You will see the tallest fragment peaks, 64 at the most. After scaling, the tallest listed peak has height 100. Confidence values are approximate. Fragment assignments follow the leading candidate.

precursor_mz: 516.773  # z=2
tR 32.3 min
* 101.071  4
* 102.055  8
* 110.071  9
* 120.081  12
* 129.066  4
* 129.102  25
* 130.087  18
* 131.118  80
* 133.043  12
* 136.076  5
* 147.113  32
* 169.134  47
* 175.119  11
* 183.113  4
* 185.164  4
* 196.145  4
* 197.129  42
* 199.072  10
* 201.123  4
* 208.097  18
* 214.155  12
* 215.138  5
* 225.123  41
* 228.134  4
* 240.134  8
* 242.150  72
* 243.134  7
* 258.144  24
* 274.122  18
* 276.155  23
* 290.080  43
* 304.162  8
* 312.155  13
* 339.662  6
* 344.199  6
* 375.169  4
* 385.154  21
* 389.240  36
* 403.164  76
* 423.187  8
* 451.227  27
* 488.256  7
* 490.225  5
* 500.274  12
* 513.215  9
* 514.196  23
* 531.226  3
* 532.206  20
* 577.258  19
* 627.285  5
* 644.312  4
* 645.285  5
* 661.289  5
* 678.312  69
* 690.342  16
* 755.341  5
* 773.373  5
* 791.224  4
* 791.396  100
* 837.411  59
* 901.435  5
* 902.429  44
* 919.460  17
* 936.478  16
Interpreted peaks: 147.113 = y_1 +K; 276.155 = y_2 +E; 389.240 = y_3 +L; 678.312 = y_5 +C(cam)E; 339.662 = y_5++; 791.396 = y_6 +I; 919.460 = y_7 +Q; 242.150 = b_2 +LQ; 644.312 = b_5 +IC(cam)E; 129.102 = y_1-H2O; 130.087 = y_1-NH3; 258.144 = y_2-H2O; 500.274 = y_4-H2O; 661.289 = y_5-NH3; 902.429 = y_7-NH3; 451.227 = y_7-H2O++; 225.123 = b_2-NH3; 627.285 = b_5-NH3; 214.155 = a_2; 215.138 = internal-EL-CO; 243.134 = internal-EL; 274.122 = internal-IC(cam); 290.080 = internal-C(cam)E; 385.154 = internal-IC(cam)E-H2O; 403.164 = internal-IC(cam)E; 531.226 = internal-QIC(cam)E; 532.206 = internal-C(cam)ELE; 101.071 = imm. Q; 102.055 = imm. E; 133.043 = imm. C(cam)
Best candidate: LQIC(cam)ELEK, probability 99%
Mods: carbamidomethylation on C4 | Explained intensity: 62% | Cleavages seen: 6 of 7 | Order not fixed by the main ion series: C4-E5

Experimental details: Experimental condition: run type: standard. How were the ions fragmented? By HCD. Origin: chemical peptide synthesis.